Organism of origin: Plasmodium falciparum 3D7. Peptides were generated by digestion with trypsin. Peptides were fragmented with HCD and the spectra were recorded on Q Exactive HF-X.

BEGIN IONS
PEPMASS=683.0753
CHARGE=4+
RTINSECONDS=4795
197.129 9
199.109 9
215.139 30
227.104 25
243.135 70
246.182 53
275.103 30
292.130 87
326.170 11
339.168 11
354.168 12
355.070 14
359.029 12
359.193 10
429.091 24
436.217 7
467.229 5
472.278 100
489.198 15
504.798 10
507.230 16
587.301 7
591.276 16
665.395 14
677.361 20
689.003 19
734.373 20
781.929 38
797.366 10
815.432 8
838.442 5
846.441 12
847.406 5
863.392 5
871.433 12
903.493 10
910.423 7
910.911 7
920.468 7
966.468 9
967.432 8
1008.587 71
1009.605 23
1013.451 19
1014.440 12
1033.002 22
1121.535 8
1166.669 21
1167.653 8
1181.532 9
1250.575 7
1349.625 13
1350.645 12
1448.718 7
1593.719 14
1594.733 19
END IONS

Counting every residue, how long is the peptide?
Residue count: 22.

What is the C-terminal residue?
Lysine, symbol K.

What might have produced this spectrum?
YQIEMPEFDKVVESYHFDPEVK (very high, 99%)

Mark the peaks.
246.182 y2+ | 472.278 y4+ | 587.301 y5+ | 734.373 y6+ | 871.433 y7+ | 436.217 y7++ | 1121.535 y9+ | 1250.575 y10+ | 1448.718 y12+ | 1033.002 y17++ | 689.003 y17+++ | 292.130 b2+ | 275.103 b2-NH3+ | 326.170 int(PEV) | 489.198 int(PEFD)